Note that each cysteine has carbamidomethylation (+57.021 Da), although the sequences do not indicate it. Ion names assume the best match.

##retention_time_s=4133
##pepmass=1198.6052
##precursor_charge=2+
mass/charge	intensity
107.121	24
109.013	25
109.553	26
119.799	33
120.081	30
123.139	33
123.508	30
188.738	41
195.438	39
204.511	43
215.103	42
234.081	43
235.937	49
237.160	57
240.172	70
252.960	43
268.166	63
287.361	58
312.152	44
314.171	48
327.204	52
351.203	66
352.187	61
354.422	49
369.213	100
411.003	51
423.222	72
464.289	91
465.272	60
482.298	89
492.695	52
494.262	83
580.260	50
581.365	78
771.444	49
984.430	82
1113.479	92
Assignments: y(4) = 580.260, y(8) = 984.430, y(9) = 1113.479, b(2) = 268.166, b(3) = 369.213, b(4) = 482.298, b(5) = 581.365, b(3)-H2O = 351.203, b(3)-NH3 = 352.187, b(4)-H2O = 464.289, b(4)-NH3 = 465.272, a(2) = 240.172, int. LEA = 314.171, int. NVL = 327.204, imm(F) = 120.081
Best hit: [Delta:H(2)C(2)]-QITLVVYNNVLEAFADCICK, 40%
Precursor neutral mass: 2395.196 Da

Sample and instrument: Biological source: Prevotella intermedia ATCC 25611 = DSM 20706. Recorded for this sample: strain: ATCC 25611. For digestion, trypsin was used. What were the spectra measured on? Orbitrap Fusion Lumos.